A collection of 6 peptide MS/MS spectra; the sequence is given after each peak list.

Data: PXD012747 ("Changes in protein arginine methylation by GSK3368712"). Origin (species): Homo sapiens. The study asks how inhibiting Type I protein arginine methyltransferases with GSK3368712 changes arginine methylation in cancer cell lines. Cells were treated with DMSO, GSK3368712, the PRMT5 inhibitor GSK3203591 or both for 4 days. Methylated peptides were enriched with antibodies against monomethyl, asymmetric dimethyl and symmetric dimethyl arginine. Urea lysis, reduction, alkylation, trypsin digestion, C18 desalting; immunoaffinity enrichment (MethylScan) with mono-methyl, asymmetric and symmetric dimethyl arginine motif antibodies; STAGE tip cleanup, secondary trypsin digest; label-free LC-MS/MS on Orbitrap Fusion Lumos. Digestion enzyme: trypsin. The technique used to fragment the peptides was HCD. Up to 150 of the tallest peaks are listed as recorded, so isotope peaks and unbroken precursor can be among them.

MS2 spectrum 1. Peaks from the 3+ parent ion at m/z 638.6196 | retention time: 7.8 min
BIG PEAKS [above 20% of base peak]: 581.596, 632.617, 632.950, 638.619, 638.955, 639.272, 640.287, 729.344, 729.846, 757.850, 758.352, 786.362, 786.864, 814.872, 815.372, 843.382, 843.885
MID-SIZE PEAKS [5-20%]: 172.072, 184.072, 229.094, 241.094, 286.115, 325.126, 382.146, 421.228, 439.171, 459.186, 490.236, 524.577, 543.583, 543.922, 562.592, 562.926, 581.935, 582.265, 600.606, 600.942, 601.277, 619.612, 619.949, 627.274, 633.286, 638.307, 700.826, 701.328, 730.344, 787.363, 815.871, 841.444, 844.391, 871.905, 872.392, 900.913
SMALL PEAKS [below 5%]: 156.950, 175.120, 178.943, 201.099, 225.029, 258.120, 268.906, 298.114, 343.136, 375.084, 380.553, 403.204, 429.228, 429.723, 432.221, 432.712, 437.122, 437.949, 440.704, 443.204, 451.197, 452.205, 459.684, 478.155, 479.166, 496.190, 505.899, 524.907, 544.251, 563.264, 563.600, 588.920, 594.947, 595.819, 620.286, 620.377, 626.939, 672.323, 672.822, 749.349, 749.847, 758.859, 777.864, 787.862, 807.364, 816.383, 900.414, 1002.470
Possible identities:
1. GGGGGGGGGGGGGR(+14.02)GGGGFHSGGNR (confidence 99%)
Precursor mass error: -0.8 ppm | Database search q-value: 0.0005 | Taxon: Homo sapiens
Peaks accounted for: 758.352 -> y18++ M+1, 815.372 -> y20++ M+1, 786.864 -> y19++ M+1, 638.955 -> precursor+++ M+1, 814.872 -> y20++, 757.850 -> y18++, 843.885 -> y21++ M+1, 786.362 -> y19++, 638.619 -> precursor+++, 729.846 -> y17++ M+1, 843.382 -> y21++, 632.617 -> precursor-H2O+++, 632.950 -> precursor-H2O+++ M+1, 729.344 -> y17++, 581.596 -> y22+++, 787.363 -> y19++ M+2, 815.871 -> y20++ M+2, 701.328 -> y16++ M+1, 700.826 -> y16++, 600.606 -> y23+++, 325.126 -> b6-H2O, 601.277 -> y23+++ M+2, 382.146 -> b7-H2O, 581.935 -> y22+++ M+1, 600.942 -> y23+++ M+1, 229.094 -> b4, 582.265 -> y22+++ M+2, 730.344 -> y17++ M+2, 633.286 -> precursor-H2O+++ M+2, 844.391 -> y21++ M+2, 286.115 -> b5, 619.949 -> y24+++ M+1, 490.236 -> y5, 439.171 -> b8-H2O, 619.612 -> y24+++, 871.905 -> y22++, 172.072 -> b3, 201.099 -> a4, 787.862 -> y19++ M+3, 672.323 -> y15++, 672.822 -> y15++ M+1, 749.847 -> y18-NH3++ M+1, 620.286 -> y24+++ M+2, 777.864 -> y19-NH3++, 758.859 -> y18++ M+2, 749.349 -> y18-NH3++, 900.414 -> y23++, 1002.470 -> y11, 175.120 -> y1, 496.190 -> b9-H2O, 343.136 -> b6, 403.204 -> y4, 258.120 -> a5

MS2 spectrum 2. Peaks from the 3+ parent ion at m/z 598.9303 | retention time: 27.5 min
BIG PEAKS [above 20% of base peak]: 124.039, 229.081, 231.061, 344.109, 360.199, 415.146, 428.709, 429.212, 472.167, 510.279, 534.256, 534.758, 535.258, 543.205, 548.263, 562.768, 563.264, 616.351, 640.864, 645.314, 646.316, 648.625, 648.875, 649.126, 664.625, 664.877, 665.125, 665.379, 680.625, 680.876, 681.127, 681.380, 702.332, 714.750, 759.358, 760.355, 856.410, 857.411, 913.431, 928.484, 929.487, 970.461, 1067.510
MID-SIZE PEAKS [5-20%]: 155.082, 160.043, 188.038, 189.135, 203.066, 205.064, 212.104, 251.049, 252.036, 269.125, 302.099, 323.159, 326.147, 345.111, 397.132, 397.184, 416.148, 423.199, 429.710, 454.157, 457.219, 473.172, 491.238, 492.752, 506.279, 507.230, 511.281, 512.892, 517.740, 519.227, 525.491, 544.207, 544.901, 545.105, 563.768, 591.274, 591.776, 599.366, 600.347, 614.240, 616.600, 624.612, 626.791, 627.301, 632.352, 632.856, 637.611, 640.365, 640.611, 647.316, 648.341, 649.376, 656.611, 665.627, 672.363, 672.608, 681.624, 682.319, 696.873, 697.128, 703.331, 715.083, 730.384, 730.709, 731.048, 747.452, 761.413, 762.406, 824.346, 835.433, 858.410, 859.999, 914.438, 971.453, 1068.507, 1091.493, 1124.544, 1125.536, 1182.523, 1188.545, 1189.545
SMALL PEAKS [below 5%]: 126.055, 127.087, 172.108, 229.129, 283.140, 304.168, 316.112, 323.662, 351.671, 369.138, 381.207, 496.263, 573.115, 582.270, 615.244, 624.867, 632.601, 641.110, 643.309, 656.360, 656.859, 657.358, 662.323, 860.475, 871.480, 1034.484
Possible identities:
1. (+42.01)-ADDAGAAGGPGGPGGPGMGNR(+14.02) (confidence 99%)
Precursor mass error: -3.4 ppm | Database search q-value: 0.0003 | Taxon: Homo sapiens
Peaks accounted for: 856.410 -> y9, 344.109 -> b3, 472.167 -> b5, 645.314 -> y6, 534.256 -> y12++, 857.411 -> y9 M+1, 415.146 -> b4, 428.709 -> y9++, 534.758 -> y12++ M+1, 231.061 -> int DD, 702.332 -> y7, 543.205 -> b6, 759.358 -> y8, 913.431 -> y10, 562.768 -> y13++, 970.461 -> y11, 646.316 -> y6 M+1, 229.081 -> b2, 429.212 -> y9++ M+1, 535.258 -> y12++ M+2, 548.263 -> y5, 360.199 -> y3, 1067.510 -> y12, 760.355 -> y8 M+1, 914.438 -> y10 M+1, 212.104 -> int GGP, 473.172 -> b5 M+1, 454.157 -> b5-H2O, 1068.507 -> y12 M+1, 858.410 -> y9 M+2, 155.082 -> int GP, 323.159 -> y6++, 269.125 -> int GGPG, 703.331 -> y7 M+1, 203.066 -> int DD-CO, 423.199 -> int PGGPGG, 591.776 -> y14++ M+1, 591.274 -> y14++, 416.148 -> b4 M+1, 429.710 -> y9++ M+2, 457.219 -> y10++, 345.111 -> b3 M+1, 397.132 -> b4-H2O, 302.099 -> int DDA, 491.238 -> y4, 544.207 -> b6 M+1, 682.319 -> y17-NH3++, 614.240 -> b7, 626.791 -> y15++, 647.316 -> y6 M+2, 189.135 -> y1, 127.087 -> int GP-CO, 316.112 -> a3, 351.671 -> y7++, 615.244 -> b7 M+1, 323.662 -> y6++ M+1, 172.108 -> y1-NH3, 283.140 -> int AGGP, 662.323 -> y16++

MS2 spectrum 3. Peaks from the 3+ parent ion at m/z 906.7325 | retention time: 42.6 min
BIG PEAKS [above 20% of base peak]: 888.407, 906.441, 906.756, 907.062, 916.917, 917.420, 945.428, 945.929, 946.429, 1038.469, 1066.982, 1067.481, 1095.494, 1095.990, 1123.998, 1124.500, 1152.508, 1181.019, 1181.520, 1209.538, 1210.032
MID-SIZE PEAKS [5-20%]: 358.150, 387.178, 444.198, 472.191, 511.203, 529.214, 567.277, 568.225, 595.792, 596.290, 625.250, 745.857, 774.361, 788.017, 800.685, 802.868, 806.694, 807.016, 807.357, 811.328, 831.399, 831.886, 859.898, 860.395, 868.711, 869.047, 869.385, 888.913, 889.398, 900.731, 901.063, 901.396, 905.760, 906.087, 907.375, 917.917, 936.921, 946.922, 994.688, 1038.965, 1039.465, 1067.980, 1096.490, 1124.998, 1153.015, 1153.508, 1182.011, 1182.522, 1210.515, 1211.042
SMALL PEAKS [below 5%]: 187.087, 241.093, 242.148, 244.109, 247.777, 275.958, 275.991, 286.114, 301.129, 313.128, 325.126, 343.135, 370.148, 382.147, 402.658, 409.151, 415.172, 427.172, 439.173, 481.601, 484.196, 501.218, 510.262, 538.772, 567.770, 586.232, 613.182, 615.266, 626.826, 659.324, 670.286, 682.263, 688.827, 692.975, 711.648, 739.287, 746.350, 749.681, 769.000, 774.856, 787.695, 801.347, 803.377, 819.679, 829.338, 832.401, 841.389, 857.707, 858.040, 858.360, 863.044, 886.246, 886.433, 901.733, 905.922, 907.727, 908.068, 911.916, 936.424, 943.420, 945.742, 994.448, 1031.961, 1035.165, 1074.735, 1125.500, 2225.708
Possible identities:
1. GGWGGGGGGWGGGGGGGGGWGGGGGGGR(+14.02)GGFQGR (confidence 90%)
2. GGWGGGGGGWGGGGGGGGGWGGGGGGGRGGFQGR(+14.02) (confidence 10%)
Too few site-determining ions to place the modification firmly.
Precursor mass error: +1.0 ppm | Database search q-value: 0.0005 | Taxon: Homo sapiens
Peaks accounted for (top candidate): 945.428 -> y24++, 945.929 -> y24++ M+1, 1210.032 -> y31++ M+1, 1209.538 -> y31++, 916.917 -> y23++, 1038.469 -> y25++, 1181.019 -> y30++, 1181.520 -> y30++ M+1, 946.429 -> y24++ M+2, 888.407 -> y22++, 1095.494 -> y27++, 1123.998 -> y28++, 917.420 -> y23++ M+1, 1066.982 -> y26++, 1095.990 -> y27++ M+1, 1124.500 -> y28++ M+1, 1067.481 -> y26++ M+1, 1152.508 -> y29++, 806.694 -> y31+++, 1038.965 -> y25++ M+1, 595.792 -> y14++, 901.063 -> precursor-H2O+++ M+1, 1153.015 -> y29++ M+1, 869.047 -> y32+++ M+1, 868.711 -> y32+++, 1096.490 -> y27++ M+2, 358.150 -> b4, 900.731 -> precursor-H2O+++, 859.898 -> y21++, 1039.465 -> y25++ M+2, 869.385 -> y32+++ M+2, 802.868 -> y19++, 888.913 -> y22++ M+1, 625.250 -> b9-H2O, 901.396 -> precursor-H2O+++ M+2, 811.328 -> b10-H2O, 1124.998 -> y28++ M+2, 387.178 -> a5, 774.361 -> y18++, 511.203 -> b7-H2O, 860.395 -> y21++ M+1, 917.917 -> y23++ M+2, 472.191 -> b6, 596.290 -> y14++ M+1, 568.225 -> b8-H2O, 444.198 -> a6, 946.922 -> y24++ M+3, 936.921 -> y24-NH3++, 745.857 -> y17++, 1067.980 -> y26++ M+2, 529.214 -> b7, 1153.508 -> y29++ M+2, 567.277 -> y13++, 415.172 -> b5, 829.338 -> b10, 538.772 -> y12++, 586.232 -> b8, 501.218 -> a7, 301.129 -> b3, 688.827 -> y15++, 244.109 -> int GW, 1125.500 -> y28++ M+3, 901.733 -> precursor-H2O+++ M+3, 510.262 -> y11++, 801.347 -> a10, 774.856 -> y18++ M+1

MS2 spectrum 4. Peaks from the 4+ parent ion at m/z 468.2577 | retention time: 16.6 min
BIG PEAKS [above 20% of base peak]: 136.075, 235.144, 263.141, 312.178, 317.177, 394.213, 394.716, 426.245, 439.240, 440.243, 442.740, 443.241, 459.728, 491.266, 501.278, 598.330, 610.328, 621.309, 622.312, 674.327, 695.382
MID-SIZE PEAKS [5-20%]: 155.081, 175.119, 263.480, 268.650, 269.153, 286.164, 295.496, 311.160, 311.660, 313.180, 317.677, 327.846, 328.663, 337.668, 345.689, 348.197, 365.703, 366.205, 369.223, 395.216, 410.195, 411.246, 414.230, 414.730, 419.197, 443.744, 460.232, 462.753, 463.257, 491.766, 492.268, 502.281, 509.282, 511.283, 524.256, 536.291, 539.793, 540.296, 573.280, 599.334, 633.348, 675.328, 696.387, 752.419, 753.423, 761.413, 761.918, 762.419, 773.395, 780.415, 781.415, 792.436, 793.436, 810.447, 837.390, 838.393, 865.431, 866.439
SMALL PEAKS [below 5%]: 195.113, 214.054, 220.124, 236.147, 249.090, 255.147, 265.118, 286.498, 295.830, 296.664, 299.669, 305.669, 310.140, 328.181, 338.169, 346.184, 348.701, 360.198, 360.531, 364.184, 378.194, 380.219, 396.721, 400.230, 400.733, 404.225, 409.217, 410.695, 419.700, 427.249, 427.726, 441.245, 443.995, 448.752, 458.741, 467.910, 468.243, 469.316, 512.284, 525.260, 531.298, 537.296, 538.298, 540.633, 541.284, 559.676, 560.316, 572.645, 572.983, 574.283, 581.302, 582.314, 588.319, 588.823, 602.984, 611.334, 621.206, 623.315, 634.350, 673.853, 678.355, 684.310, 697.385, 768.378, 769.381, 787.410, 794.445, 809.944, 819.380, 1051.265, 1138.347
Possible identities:
1. GPPPPGR(+14.02)GGPPPPPPPATGR (confidence 99%)
Precursor mass error: +0.4 ppm | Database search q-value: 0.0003 | Taxon: Homo sapiens
Peaks accounted for: 439.240 -> int PGR(+14.02)GG, 394.213 -> b9++, 442.740 -> b10++, 695.382 -> y7, 394.716 -> b9++ M+1, 598.330 -> y6, 443.241 -> b10++ M+1, 501.278 -> y5, 491.266 -> b11++, 440.243 -> int PGR(+14.02)GG M+1, 491.766 -> b11++ M+1, 365.703 -> b8++, 696.387 -> y7 M+1, 599.334 -> y6 M+1, 792.436 -> y8, 155.081 -> b2, 395.216 -> b9++ M+2, 793.436 -> y8 M+1, 502.281 -> y5 M+1, 443.744 -> b10++ M+2, 540.296 -> y17+++, 175.119 -> y1, 539.793 -> b12++, 536.291 -> int PPGR(+14.02)GG, 366.205 -> b8++ M+1, 762.419 -> y16++ M+2, 810.447 -> y17++ M+1, 761.918 -> y16++ M+1, 761.413 -> y16++, 348.197 -> y7++, 492.268 -> b11++ M+2, 441.245 -> int PGR(+14.02)GG M+2, 809.944 -> y17++, 697.385 -> y7 M+2, 299.669 -> y6++, 588.319 -> b13++, 572.983 -> y18+++ M+1, 581.302 -> y6-NH3, 404.225 -> y4, 396.721 -> y8++, 588.823 -> b13++ M+1, 678.355 -> y7-NH3, 794.445 -> y8 M+2, 348.701 -> y7++ M+1, 572.645 -> y18+++, 540.633 -> y17+++ M+1, 537.296 -> int PPGR(+14.02)GG M+1
Probable second peptide in the scan: VYTM(+15.99)GPPR (2+, m/z 468.73): 364.184 -> b3, 369.223 -> y3, 426.245 -> y4, 573.280 -> y5, 674.327 -> y6, 837.390 -> y7

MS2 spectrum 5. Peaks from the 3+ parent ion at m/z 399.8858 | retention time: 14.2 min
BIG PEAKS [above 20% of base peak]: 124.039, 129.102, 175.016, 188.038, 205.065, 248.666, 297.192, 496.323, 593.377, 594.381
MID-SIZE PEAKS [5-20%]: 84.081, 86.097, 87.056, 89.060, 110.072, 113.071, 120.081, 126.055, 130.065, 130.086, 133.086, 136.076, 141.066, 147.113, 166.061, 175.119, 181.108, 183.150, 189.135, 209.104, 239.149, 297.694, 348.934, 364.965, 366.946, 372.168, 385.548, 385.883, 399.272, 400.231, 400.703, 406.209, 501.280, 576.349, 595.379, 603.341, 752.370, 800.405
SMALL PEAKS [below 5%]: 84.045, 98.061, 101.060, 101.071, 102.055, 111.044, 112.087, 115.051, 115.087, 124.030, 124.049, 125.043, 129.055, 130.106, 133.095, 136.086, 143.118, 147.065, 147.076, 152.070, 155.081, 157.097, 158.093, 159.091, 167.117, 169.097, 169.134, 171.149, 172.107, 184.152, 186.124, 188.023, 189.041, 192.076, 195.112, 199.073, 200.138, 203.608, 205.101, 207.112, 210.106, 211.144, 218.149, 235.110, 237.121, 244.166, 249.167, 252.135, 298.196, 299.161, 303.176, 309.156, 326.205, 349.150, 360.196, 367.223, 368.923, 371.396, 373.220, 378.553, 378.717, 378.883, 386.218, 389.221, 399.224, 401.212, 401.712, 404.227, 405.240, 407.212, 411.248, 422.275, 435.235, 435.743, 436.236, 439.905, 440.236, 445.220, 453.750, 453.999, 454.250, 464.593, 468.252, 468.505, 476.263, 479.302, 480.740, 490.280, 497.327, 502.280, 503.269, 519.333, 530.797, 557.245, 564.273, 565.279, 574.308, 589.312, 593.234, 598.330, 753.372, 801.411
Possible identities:
1. GGPPPPPPPATGR (confidence 90%)
Precursor mass error: +4.5 ppm | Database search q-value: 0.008 | Taxon: Homo sapiens
Peaks accounted for: 501.280 -> y5, 175.119 -> y1, 87.056 -> a2, 406.209 -> b5, 502.280 -> y5 M+1, 115.051 -> b2, 598.330 -> y6, 404.227 -> y4, 158.093 -> y1-NH3, 309.156 -> b4, 407.212 -> b5 M+1, 112.087 -> imm. R-NH3

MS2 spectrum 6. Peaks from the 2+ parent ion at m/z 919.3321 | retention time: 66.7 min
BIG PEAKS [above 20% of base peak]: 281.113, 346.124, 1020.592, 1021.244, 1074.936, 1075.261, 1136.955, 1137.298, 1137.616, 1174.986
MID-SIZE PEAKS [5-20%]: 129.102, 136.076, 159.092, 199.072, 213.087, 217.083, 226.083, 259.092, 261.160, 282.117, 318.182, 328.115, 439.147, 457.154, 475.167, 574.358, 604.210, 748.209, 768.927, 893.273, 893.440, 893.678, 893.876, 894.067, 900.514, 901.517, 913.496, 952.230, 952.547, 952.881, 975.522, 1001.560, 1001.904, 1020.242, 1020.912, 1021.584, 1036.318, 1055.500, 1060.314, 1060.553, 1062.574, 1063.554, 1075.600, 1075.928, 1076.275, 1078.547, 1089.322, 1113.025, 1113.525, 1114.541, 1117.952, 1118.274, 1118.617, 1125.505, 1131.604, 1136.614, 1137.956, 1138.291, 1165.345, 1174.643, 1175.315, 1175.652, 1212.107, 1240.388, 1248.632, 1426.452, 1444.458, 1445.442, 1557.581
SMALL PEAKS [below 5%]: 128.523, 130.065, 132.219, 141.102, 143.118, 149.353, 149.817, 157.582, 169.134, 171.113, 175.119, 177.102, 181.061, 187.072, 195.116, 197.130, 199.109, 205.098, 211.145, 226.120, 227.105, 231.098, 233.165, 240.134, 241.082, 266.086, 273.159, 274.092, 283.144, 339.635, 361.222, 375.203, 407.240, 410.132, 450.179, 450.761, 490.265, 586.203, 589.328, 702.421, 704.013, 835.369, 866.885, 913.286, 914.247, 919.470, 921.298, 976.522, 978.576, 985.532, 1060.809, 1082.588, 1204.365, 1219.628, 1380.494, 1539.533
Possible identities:
1. EESEESDDDM(+15.99)GFGLFD (confidence 99%)
Precursor mass error: -1.3 ppm | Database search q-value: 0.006
Peaks accounted for: 281.113 -> y2, 346.124 -> b3, 1240.388 -> b11, 1444.458 -> b13, 328.115 -> b3-H2O, 457.154 -> b4-H2O, 1426.452 -> b13-H2O, 604.210 -> b5, 1036.318 -> b9, 318.182 -> int FGL, 1165.345 -> b10-H2O, 259.092 -> b2, 282.117 -> y2 M+1, 475.167 -> b4, 921.298 -> b8, 231.098 -> a2, 1539.533 -> b14-H2O, 586.203 -> b5-H2O, 241.082 -> b2-H2O, 375.203 -> int GFGL